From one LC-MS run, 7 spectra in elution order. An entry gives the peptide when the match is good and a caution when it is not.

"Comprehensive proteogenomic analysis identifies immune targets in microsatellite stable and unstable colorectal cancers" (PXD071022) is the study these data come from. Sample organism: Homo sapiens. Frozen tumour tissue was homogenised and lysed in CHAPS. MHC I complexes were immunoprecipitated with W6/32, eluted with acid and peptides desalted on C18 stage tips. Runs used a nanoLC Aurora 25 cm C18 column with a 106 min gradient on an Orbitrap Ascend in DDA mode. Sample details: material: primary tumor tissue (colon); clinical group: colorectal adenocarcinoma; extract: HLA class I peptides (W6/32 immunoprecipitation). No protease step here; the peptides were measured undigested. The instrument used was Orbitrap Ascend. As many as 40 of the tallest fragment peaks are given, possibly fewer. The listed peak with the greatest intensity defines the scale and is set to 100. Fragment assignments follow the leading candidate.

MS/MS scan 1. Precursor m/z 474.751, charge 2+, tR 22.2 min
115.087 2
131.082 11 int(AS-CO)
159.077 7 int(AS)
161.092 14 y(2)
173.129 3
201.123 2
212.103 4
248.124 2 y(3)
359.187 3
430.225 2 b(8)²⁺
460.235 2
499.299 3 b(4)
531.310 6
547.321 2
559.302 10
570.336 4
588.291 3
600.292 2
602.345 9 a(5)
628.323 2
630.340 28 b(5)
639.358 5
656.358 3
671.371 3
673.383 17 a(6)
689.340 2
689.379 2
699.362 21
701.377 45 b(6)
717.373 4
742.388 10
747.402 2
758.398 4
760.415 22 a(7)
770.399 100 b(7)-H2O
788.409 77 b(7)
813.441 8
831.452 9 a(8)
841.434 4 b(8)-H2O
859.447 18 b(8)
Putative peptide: KRDVMASAA, 85%
Theoretical neutral mass: 947.4859 Da
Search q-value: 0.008
Order not shown by the fragments: K1-V4

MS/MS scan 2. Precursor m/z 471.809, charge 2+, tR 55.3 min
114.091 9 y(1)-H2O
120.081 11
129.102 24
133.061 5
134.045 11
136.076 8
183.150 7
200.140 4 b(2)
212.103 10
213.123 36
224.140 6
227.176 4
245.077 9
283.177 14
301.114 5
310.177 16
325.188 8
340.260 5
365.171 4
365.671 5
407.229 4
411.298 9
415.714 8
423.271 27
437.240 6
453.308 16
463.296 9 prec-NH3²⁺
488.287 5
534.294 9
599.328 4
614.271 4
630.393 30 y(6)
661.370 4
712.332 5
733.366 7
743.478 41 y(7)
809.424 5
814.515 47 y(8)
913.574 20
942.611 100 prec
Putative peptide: KALSLARAL, 90%
Theoretical neutral mass: 941.6022 Da
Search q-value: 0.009
Order not shown by the fragments: S4-L9

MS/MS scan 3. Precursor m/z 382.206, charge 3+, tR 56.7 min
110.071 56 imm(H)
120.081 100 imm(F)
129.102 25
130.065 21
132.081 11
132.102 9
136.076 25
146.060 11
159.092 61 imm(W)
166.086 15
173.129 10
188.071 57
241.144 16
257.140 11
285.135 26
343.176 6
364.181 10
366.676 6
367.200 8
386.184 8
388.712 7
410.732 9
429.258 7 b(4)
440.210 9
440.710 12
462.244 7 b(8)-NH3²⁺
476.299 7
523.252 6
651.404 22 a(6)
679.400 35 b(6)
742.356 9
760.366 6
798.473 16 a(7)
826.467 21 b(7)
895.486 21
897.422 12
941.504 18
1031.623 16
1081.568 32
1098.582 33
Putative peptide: GSRKIHFNW, 70%

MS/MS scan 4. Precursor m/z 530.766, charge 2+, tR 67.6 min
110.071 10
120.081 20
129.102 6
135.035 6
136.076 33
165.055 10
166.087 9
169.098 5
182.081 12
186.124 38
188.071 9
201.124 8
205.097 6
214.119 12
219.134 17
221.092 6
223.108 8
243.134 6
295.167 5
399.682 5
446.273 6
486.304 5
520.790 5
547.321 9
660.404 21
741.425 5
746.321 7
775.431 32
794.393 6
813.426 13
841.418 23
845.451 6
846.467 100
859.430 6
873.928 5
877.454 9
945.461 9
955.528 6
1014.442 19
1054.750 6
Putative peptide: unknown

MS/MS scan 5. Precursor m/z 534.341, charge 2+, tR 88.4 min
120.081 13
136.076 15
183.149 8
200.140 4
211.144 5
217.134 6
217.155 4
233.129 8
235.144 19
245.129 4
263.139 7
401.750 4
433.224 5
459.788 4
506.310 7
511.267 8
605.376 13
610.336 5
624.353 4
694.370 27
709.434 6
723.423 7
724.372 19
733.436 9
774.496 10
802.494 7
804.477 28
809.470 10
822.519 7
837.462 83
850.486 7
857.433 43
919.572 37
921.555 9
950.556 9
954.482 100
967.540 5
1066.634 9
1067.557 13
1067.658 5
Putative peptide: no confident match
Seems to contain ions of: VYAQVARLF [z=2] - 263.139 b(2); 506.310 y(4); 605.376 y(5); 733.436 y(6); 804.477 y(7); 967.540 y(8)

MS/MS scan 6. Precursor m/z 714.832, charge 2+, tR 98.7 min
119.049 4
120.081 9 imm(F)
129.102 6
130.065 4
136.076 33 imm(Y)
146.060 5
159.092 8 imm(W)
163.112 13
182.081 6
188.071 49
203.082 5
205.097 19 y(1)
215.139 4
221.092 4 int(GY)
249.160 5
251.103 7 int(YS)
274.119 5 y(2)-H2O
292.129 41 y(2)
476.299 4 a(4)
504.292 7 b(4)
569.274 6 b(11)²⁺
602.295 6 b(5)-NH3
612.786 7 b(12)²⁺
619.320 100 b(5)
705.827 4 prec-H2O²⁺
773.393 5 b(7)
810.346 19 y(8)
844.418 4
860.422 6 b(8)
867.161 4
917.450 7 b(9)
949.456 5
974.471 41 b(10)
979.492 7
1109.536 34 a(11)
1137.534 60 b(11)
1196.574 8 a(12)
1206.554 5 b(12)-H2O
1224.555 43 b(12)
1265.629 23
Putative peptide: RSFLDPGSGGYSW, 90%
Theoretical neutral mass: 1427.6470 Da
Order not shown by the fragments: R1-L4, P6-G7

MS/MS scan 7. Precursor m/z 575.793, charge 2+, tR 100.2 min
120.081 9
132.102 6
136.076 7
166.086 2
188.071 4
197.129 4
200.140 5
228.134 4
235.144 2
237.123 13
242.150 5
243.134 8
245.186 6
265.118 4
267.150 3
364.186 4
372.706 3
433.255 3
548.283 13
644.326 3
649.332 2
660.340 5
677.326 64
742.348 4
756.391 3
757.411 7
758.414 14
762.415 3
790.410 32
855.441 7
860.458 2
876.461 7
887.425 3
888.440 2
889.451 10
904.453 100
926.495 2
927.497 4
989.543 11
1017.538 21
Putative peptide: no peptide assigned